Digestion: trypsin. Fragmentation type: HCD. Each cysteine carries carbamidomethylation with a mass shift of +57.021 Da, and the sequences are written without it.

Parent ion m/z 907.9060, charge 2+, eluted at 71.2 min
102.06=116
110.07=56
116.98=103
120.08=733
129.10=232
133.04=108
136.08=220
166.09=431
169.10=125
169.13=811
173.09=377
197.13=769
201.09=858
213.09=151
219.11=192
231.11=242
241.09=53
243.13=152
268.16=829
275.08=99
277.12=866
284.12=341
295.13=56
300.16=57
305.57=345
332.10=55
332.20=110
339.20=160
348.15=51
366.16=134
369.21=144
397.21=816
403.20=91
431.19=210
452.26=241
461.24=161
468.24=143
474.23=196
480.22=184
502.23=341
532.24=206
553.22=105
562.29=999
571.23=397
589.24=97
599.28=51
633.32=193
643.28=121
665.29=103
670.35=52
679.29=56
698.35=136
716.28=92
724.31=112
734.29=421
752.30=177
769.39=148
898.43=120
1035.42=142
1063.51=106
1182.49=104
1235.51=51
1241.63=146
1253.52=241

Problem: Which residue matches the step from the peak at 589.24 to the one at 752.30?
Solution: It works out to 163.06, which fits tyrosine (Y) (residue mass 163.06).

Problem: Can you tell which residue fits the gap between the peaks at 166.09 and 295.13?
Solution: Difference 129.04, in line with glutamate (E) (residue mass 129.04).

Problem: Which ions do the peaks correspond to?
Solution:
166.09 → y1 +F
295.13 → y2 +E
366.16 → y3 +A
562.29 → y5 +PV
633.32 → y6 +A
1063.51 → y10
275.08 → b3 +GGC
332.10 → b4 +G
589.24 → b7 +SGL
752.30 → b8 +Y
1035.42 → b11 +PDA
1182.49 → b12 +F
1253.52 → b13 +A
277.12 → y2-H2O
348.15 → y3-H2O
571.23 → b7-H2O
734.29 → b8-H2O
1235.51 → b13-H2O
724.31 → a8
268.16 → int APV
284.12 → int PDA
300.16 → int VAE
339.20 → int APVA
397.21 → int PVAE
431.19 → int PDAF
502.23 → int PDAFA
599.28 → int PDAFAP
102.06 → imm(E)
120.08 → imm(F)
133.04 → imm(C(cam))
136.08 → imm(Y)

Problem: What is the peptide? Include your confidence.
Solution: GGCGSGLYPDAFAPVAEF
Confidence: 0.99
Other candidates: -

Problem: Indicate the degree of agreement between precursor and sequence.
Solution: A theoretical m/z of 907.9063 puts the error at -0.4 ppm.

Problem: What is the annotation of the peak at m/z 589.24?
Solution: The identity of the m/z 589.24 peak is b7: the first 7 residues (GGCGSGL), charge 1+.

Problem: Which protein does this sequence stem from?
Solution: Neutrophil elastase (Elane, Q3UP87), residues 221 to 238.